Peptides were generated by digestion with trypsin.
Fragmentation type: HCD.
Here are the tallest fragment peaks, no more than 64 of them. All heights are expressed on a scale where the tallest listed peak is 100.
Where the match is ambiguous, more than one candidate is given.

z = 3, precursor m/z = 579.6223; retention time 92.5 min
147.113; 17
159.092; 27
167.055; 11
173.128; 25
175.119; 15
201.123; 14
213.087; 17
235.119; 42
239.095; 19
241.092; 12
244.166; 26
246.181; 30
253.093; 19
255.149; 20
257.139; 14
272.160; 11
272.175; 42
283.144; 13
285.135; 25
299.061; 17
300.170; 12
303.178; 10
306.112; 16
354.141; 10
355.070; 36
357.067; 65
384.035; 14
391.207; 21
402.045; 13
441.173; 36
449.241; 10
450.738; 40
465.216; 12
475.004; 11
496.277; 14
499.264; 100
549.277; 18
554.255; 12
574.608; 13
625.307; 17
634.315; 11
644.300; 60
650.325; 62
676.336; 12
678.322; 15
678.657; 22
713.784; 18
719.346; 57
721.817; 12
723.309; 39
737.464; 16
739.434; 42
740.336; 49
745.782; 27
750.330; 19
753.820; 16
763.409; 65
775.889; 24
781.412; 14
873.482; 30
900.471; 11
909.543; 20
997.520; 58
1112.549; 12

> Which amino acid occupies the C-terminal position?
R = arginine.

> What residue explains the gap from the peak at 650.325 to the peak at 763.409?
That is a gap of 113.084, so it matches leucine or isoleucine (L/I) (residue mass 113.084).

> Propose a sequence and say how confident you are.
  WLSTHDPHITWSTR, very strong, 99%

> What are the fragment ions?
499.26  y8 2+
763.41  y6
650.33  y5
997.52  y8
719.35  y12 2+
740.34  b6
272.18  a2
450.74  y7 2+
441.17  STHD internal
159.09  W immonium
775.89  y13 2+
549.28  y4
625.31  b5
175.12  y1
1112.55  y9
300.17  b2
900.47  y7
354.14  THD internal